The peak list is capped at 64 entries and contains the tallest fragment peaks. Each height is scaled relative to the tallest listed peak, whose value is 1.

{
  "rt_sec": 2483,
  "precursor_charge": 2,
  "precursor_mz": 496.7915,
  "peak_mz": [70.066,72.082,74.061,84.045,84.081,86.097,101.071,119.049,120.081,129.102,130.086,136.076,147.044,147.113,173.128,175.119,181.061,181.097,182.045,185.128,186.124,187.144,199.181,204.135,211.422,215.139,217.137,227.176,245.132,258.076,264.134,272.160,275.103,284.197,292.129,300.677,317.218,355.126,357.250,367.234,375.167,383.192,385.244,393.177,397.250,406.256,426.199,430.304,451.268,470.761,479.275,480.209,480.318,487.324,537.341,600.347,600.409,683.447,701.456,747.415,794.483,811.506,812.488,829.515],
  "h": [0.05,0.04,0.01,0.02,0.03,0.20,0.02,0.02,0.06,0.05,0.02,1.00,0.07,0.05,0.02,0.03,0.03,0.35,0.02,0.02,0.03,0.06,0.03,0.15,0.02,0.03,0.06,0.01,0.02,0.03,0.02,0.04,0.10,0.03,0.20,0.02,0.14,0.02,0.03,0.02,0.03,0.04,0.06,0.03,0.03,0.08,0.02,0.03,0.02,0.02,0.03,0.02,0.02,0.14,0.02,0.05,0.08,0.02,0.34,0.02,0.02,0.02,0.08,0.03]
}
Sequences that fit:
#1 YQTLGLLGK, probability 99%
Chemical formula: C46H77N11O13; Precursor error: -1.8 ppm; Matched intensity: 72%; Organism: Synechocystis sp.; Order not fixed by the main ion series: none
Fragment matches:
mz,ion
74.06,imm. T
84.05,imm. Q-NH3
84.08,imm. K-NH3
86.10,imm. L/I
101.07,imm. Q
129.10,y1-H2O
130.09,y1-NH3
136.08,imm. Y
147.11,y1
186.12,y2-H2O
187.14,TL-CO internal
199.18,LL-CO internal
204.14,y2
215.14,TL internal
227.18,LL internal
264.13,a2
272.16,TLG internal
275.10,b2-NH3
284.20,LGL internal
292.13,b2
317.22,y3
375.17,b3-H2O
385.24,TLGL internal
393.18,b3
406.26,y8-H2O++
430.30,y4
487.32,y5
600.41,y6
683.45,y7-H2O
701.46,y7
811.51,y8-H2O
812.49,y8-NH3
829.52,y8

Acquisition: Origin (species): Synechocystis sp. PCC 6803 substr. GT-I. Recorded for this sample: strain: PCC 6803 substrain GT-I; material: cells; medium: BG-11; setting: turbidostat photobioreactor, artificial day-night light regime, 7% CO2. Digestion enzyme: trypsin. MS/MS on Q Exactive HF, fragmentation by HCD.